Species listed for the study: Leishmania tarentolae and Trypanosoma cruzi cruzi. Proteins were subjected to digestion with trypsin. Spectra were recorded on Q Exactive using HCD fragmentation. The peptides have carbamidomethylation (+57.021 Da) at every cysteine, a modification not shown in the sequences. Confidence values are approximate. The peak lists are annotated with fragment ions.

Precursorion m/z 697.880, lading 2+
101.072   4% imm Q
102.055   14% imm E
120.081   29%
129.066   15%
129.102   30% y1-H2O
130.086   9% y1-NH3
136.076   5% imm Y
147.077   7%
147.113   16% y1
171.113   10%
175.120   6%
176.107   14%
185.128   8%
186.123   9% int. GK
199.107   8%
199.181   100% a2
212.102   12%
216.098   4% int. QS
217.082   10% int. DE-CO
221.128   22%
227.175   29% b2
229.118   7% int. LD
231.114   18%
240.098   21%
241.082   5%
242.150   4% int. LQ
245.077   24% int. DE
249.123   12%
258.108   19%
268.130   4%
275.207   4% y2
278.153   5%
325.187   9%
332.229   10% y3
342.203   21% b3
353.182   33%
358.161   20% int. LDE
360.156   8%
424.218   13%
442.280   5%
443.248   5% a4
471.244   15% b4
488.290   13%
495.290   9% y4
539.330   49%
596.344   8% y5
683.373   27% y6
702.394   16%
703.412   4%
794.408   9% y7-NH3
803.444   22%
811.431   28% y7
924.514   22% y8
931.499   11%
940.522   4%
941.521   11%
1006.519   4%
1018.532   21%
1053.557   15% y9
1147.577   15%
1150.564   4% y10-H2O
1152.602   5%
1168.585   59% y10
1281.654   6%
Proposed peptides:
1. LLDELQSTYGKK | 0.99
PTMs: none
Calculated mass: 1393.7453 Da
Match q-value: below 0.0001
Measured neutral mass: 1393.745 Da
Order taken from the database: none
Another precursor seems to contribute: FTESQTYPGPIR, charge 2, m/z 698.35; its peaks: y1 = 175.120; b2 = 249.123; y4 = 442.280; y5 = 539.330; y6 = 702.394; y7 = 803.444; y8 = 931.499; y9 = 1018.532; y10 = 1147.577